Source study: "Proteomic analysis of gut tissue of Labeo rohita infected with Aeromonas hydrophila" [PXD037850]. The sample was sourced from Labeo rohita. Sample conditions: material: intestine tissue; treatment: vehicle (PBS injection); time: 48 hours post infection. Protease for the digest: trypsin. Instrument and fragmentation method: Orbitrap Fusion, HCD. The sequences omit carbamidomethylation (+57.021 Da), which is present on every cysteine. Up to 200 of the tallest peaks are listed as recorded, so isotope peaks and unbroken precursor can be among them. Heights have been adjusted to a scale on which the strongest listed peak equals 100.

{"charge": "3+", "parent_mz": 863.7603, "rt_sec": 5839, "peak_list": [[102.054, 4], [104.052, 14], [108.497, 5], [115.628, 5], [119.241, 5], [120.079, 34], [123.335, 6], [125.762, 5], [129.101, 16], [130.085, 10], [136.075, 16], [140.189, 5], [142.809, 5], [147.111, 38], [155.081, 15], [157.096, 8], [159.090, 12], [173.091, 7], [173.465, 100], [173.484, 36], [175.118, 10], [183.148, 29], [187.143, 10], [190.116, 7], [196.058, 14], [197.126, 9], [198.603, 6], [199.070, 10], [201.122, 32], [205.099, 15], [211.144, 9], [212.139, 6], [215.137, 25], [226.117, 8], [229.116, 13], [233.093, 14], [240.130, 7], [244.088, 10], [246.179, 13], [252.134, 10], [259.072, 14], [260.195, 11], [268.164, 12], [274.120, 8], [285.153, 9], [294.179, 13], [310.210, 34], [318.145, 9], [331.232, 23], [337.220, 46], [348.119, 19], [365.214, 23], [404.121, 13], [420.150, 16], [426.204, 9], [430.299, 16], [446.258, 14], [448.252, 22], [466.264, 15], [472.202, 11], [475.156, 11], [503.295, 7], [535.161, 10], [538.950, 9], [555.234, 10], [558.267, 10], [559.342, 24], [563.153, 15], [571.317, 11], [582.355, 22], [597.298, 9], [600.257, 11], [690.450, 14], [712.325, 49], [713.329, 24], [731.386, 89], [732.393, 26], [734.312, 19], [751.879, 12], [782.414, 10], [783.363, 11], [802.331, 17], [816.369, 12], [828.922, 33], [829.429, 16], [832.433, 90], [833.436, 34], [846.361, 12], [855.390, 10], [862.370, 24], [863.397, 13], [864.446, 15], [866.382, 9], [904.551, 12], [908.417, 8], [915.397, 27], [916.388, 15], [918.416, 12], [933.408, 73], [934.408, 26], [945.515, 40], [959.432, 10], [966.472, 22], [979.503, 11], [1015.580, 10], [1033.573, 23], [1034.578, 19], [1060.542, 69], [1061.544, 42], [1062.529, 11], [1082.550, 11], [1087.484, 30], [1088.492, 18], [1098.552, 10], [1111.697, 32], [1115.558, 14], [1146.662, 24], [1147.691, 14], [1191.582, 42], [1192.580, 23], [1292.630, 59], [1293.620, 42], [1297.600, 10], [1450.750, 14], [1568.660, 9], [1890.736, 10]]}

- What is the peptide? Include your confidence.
  LTLMCDQAPGPITMDLTGDLDALK
Posterior probability: 99%
Next best: none in contention

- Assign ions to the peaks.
  147.111 → y1
260.195 → y2
331.232 → y3
446.258 → y4
559.342 → y5
731.386 → y7
832.433 → y8
945.515 → y9
1060.542 → y10
1191.582 → y11
1292.630 → y12
751.879 → y14²⁺
828.922 → y16²⁺
215.137 → b2
734.312 → b6
933.408 → b8
1087.484 → b10
129.101 → y1-H2O
130.085 → y1-NH3
197.126 → b2-H2O
310.210 → b3-H2O
915.397 → b8-H2O
916.388 → b8-NH3
187.143 → a2
226.117 → int(APG)
252.134 → int(PGP)
268.164 → int(GPI)
348.119 → int(TMD)
365.214 → int(PGPI)
404.121 → int(CDQ)
466.264 → int(PGPIT)
475.156 → int(CDQA)
535.161 → int(MCDQ)
597.298 → int(PGPITM)
104.052 → Imm-M
732.393 → y7 iso1
829.429 → y16²⁺ iso1
833.436 → y8 iso1
934.408 → b8 iso1
1061.544 → y10 iso1
1088.492 → b10 iso1
1192.580 → y11 iso1
Probable co-eluting peptide: EM[Oxidation]SGCLEDVFLAIVK, charge 2, m/z 863.92; its peaks: y2 246.179, y4 430.299, y6 690.450, y10 1146.662, y13 1450.750